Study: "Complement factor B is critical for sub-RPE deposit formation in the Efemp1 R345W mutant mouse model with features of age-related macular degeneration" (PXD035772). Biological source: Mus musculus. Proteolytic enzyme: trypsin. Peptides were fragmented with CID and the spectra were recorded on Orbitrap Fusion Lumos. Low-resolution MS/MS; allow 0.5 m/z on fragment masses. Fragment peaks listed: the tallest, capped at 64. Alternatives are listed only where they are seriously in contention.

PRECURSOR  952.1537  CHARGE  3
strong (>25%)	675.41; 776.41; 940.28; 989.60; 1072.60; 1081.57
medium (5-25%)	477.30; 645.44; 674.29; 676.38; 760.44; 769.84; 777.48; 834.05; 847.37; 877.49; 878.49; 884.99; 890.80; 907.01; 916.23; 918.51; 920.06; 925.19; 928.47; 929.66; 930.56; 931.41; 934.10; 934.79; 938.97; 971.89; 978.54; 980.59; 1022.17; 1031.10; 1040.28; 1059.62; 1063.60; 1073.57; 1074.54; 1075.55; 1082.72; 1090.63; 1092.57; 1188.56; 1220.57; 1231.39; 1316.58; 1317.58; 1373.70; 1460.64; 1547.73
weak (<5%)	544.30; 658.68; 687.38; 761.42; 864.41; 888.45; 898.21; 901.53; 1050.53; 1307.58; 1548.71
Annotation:
y2: 477.30
b3: 544.30
b4: 645.44
y4: 675.41
y4+i: 676.38
b11^2: 687.38
b5: 760.44
b5+i: 761.42
y13^2: 769.84
y5: 776.41
y5+i: 777.48
y14^2: 834.05
b6: 847.37
y6: 877.49
y6+i: 878.49
a7: 918.51
b7-H2O: 928.47
b7-H2O+i: 929.66
b16^2: 938.97
y7: 978.54
b17^2: 989.60
b18-H2O^2: 1031.10
b8: 1074.54
b19-H2O^2: 1081.57
b19^2: 1090.63
y8: 1092.57
b9: 1188.56
y10: 1307.58
b10: 1316.58
b10+i: 1317.58
b11: 1373.70
b12: 1460.64
b13: 1547.73
b13+i: 1548.71
Best match: (tmt)-SVQTN(deam)SVQNQGSSSQNTTTPTTK(tmt), probability 0.95
PTMs: a TMT 6/10/11-plex tag on the N-terminus, deamidation on N5 and a TMT 6/10/11-plex tag on K23; Calculated mass: 2853.4358 Da; Precursor mass error: +1.2 ppm; Intensity explained: 64%; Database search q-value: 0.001; Protein: Inverted formin-2 (Inf2, Q0GNC1); Location: 359-381; Measured neutral mass: 2853.439 Da